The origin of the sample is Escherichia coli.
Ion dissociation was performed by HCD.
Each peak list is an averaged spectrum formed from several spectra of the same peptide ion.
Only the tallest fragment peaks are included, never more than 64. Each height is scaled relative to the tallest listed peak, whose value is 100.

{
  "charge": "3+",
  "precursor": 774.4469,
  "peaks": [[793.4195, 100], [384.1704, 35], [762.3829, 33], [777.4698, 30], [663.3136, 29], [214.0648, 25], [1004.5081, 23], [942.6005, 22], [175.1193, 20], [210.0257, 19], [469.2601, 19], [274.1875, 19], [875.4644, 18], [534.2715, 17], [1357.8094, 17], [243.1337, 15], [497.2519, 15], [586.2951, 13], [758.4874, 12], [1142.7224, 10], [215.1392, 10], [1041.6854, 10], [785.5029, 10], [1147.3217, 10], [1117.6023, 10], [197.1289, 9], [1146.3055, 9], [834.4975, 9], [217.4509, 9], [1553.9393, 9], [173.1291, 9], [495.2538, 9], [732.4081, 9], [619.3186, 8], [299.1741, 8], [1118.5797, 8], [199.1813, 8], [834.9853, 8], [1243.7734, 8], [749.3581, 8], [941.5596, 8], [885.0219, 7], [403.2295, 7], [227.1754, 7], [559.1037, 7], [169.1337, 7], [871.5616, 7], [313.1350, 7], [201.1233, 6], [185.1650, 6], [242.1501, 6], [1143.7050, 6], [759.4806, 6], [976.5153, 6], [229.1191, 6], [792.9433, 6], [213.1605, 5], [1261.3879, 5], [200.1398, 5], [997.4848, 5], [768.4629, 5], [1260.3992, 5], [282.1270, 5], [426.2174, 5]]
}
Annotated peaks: 758.4874 [y7], 759.4806 [y7 13C], 768.4629 [precursor-H2O³⁺], 777.4698 [y15²⁺], 834.4975 [y16²⁺], 834.9853 [y16²⁺ 13C], 871.5616 [y8], 885.0219 [y17²⁺], 941.5596 [y18²⁺], 942.6005 [y9], 1041.6854 [y10], 1142.7224 [y11], 1243.7734 [y12], 1357.8094 [y13], 1553.9393 [y15]
Shortlist:
- AC[Dehydrated]IGIITNPVNTTVAIAAEVLKK | 99%
Protein's organism: Escherichia coli